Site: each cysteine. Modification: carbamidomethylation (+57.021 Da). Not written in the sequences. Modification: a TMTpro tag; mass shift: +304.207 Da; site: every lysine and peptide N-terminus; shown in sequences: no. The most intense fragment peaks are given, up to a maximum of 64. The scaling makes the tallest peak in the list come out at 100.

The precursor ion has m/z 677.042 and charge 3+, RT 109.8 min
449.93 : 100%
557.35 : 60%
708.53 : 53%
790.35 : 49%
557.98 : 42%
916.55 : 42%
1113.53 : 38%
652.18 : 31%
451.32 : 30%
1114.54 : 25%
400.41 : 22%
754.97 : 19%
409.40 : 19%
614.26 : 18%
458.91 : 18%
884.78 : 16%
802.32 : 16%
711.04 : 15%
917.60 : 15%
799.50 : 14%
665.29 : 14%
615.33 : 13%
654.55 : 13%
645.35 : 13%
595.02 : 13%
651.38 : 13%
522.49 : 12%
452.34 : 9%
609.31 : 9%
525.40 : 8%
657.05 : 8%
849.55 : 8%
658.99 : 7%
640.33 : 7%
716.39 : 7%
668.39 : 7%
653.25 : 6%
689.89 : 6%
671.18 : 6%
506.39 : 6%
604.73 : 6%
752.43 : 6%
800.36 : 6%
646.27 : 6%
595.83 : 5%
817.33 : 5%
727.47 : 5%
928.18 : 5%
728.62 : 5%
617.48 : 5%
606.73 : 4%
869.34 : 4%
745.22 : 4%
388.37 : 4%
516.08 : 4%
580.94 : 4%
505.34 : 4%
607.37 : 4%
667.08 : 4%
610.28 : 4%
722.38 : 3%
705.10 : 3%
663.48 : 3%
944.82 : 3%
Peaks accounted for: 522.49 = y4, 609.31 = y5 +S, 722.38 = y6 +L, 1113.53 = y9 +PM[Oxidation]F, 557.35 = y9++, 506.39 = b2 +NS, 716.39 = b4 +PL, 916.55 = b6 +TV, 458.91 = b6++, 580.94 = b8++ +PM[Oxidation], 654.55 = b9++ +F, 711.04 = b10++ +L, 884.78 = b13++ +SLF, 928.18 = b14++ +S, 799.50 = b5-H2O, 645.35 = b9-H2O++, 409.40 = y3 or b5++, 610.28 = y5 isotope, 917.60 = b6 isotope, 1114.54 = y9 isotope
Rank 1: NSPLTVPM[Oxidation]FLSLFSR [99%]
Mods: oxidation on M8
Chemical formula: C87[13C]7H150N20[15N]2O25S
Share of listed intensity explained: 36%
Backbone bonds with an ion: 9 of 14
Organism: Homo sapiens
Measured neutral mass: 2028.104 Da
Residues the ladder does not order: N1-S2, P3-L4, T5-V6, P7-M8, L12-F13

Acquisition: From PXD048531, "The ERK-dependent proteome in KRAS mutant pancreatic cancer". Origin (species): Homo sapiens. Sample details: material: cultured cells; health: pancreatic ductal adenocarcinoma (KRAS mutant); extract: total peptides (global proteome); multiplexed conditions: SCH772984 1 uM vs vehicle (DMSO), 1 h and 24 h; fraction: 16. The peptides result from digestion with trypsin. These are CID spectra acquired on Orbitrap Fusion Lumos. Fragment tolerance: 0.5 m/z.